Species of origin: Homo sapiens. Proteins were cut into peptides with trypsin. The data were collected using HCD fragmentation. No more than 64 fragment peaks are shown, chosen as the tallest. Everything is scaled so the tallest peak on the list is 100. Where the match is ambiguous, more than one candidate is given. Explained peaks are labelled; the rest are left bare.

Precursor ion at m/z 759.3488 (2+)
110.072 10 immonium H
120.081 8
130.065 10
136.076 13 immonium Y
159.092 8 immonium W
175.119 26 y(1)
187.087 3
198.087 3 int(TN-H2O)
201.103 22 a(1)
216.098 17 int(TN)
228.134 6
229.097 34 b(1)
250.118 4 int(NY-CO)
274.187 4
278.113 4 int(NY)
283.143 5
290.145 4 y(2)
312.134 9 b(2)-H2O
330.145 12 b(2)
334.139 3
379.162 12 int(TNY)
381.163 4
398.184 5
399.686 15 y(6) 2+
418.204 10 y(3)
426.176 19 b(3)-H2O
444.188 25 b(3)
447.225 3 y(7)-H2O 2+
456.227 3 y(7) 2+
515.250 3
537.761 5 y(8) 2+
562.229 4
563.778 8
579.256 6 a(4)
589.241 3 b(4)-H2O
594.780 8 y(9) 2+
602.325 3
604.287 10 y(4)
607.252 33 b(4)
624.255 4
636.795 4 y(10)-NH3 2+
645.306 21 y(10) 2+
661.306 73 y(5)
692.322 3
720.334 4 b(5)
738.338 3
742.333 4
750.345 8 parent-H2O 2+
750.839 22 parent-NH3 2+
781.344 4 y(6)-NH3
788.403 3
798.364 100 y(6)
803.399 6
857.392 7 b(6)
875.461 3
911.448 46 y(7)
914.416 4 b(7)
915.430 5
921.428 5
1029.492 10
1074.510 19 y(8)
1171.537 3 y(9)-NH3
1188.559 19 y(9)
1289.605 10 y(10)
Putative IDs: {"(+42.01)-WTNYIHGWQDR": "confident"}
Mods: acetylation on the N-terminus | Molecular formula: C70H92N20O19 | Calculated mass: 1516.6848 Da | Matched intensity: 85% | Backbone bonds with an ion: 10 of 10 | Protein match: Ceramide transfer protein (CERT1, Q9Y5P4) | Residues: 33-43 | Precursor neutral mass: 1516.683 Da